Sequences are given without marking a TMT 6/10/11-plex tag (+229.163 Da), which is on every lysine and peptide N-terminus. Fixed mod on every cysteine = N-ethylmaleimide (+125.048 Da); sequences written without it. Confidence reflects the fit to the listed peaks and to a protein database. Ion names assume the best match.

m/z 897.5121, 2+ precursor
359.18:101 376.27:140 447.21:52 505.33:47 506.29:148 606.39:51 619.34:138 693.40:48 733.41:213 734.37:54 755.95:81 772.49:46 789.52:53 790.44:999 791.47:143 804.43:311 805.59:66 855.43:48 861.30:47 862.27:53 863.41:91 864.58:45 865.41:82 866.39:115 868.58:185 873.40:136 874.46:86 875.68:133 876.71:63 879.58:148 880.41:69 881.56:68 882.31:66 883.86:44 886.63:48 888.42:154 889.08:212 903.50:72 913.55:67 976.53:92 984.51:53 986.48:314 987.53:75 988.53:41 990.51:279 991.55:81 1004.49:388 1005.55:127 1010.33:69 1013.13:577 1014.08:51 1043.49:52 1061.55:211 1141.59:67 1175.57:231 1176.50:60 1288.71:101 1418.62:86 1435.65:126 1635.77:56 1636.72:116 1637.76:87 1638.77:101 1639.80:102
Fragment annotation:
y_1 +K: 376.27
y_2 +E: 505.33
y_3 +T: 606.39
y_4 +S: 693.40
y_5 +P: 790.44
y_6 +L: 903.50
y_7 +S: 990.51
y_8 +A: 1061.55
y_9 +N: 1175.57
y_10 +L: 1288.71
y_11 +F: 1435.65
b_1 +E: 359.18
b_2 +F: 506.29
b_3 +L: 619.34
b_4 +N: 733.41
b_5 +A: 804.43
b_7 +SL: 1004.49
b_11: 1418.62
y_5-18: 772.49
y_6-17: 886.63
y_8-18: 1043.49
b_6-18: 873.40
b_7-18: 986.48
a_6: 863.41
a_7: 976.53
prec-18^2: 888.42
b_4 M+1: 734.37
y_5 M+1: 791.47
b_5 M+1: 805.59
y_7 M+1: 991.55
b_7 M+1: 1005.55
y_9 M+1: 1176.50
Sequence: EFLNASLPSTEK (prob. 0.99)
Calculated monoisotopic mass: 1792.9977 Da | Explained intensity: 62% | Cleavages seen: 11 of 11 | Protein's organism: Mus musculus | Neutral mass: 1793.010 Da

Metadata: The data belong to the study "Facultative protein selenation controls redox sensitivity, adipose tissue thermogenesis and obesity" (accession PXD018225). Taxonomy: Mus musculus. The proteins underwent trypsin digestion. The measurements used LTQ Orbitrap Velos as the mass spectrometer and CID for fragmentation. Fragment masses are of low resolution, good to about 0.5 m/z.